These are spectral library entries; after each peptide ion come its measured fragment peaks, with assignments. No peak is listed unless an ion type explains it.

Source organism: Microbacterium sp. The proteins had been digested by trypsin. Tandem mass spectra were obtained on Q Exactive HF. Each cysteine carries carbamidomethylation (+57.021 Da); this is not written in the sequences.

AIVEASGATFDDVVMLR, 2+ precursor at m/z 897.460
157.133 56 a2
175.119 28 y1
185.129 100 b2
201.088 4 internal-EA
201.123 12 internal-VE-CO
229.118 38 internal-VE
284.196 35 b3
288.204 6 y2
300.156 26 internal-VEA
342.204 4 internal-IVE
413.241 15 b4
419.244 20 y3
518.311 7 y4
617.380 26 y5
732.405 26 y6
847.437 19 y7
994.497 41 y8
1095.553 68 y9
1166.590 28 y10
1223.608 82 y11
1292.637 4 y12-H2O
1310.642 98 y12
1363.668 6 y13-H2O
1381.677 57 y13
1492.703 13 y14-H2O
1510.718 37 y14
P(correct): 99%

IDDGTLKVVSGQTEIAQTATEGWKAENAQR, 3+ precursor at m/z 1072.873
229.118 8 b2
231.097 15 internal-TE
242.186 22 internal-LK
273.120 7 internal-SGQ
303.177 8 y2
344.143 6 b3
374.215 12 y3
387.189 6 internal-DGTL
389.129 18 internal-DDGT
484.204 51 b5-H2O
488.257 45 y4
502.214 42 b5
587.304 18 a6
597.285 23 b6-H2O
615.297 37 b6
617.297 40 y5
688.335 86 y6
743.393 38 b7
816.434 62 y7
824.455 25 b8-H2O
825.441 13 b8-NH3
842.461 83 b8
941.530 58 b9
1002.498 31 y8
1028.564 24 b10
1059.531 100 y9
1188.076 18 y22++
1188.581 72 y10
1213.634 21 b12
1237.603 13 y23++
1289.619 73 y11
1291.636 15 b25-H2O++
1301.654 7 y24++
1314.690 6 b13
1360.663 77 y12
1443.724 34 b14
1461.707 70 y13
1556.820 21 b15
1572.739 7 y14-NH3
1589.768 41 y14
1627.844 22 b16
1660.804 62 y15
1755.885 7 b17
1773.878 16 y16
P(correct): 99%

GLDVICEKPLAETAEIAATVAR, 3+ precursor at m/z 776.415
171.113 40 b2
173.092 16 internal-TA
175.119 27 y1
183.150 5 internal-PL-CO
185.128 20 internal-LA
187.108 22 internal-DV-CO
201.087 14 internal-AE
211.145 4 internal-PL
215.103 6 internal-DV
246.156 13 y2
258.146 4 a3
262.086 5 internal-CE-CO
274.123 4 internal-IC
282.182 4 internal-PLA
284.125 6 internal-AET-H2O
286.140 97 b3
290.079 22 internal-CE
302.135 7 internal-AET
345.226 5 y3
357.214 30 a4
385.209 44 b4
403.163 4 internal-ICE
410.274 4 internal-KPLA
411.225 7 internal-PLAE
418.176 15 internal-CEK
446.272 29 y4
470.298 6 a5
498.290 12 b5
517.310 54 y5
588.347 100 y6
701.430 61 y7
830.474 49 y8
901.509 29 y9
1002.560 17 y10
1113.589 5 y11-H2O
1125.590 7 b10
1131.604 12 y11
1202.643 11 y12
1325.676 4 b12
1394.763 4 y14-H2O
1412.781 27 y14
P(correct): 99%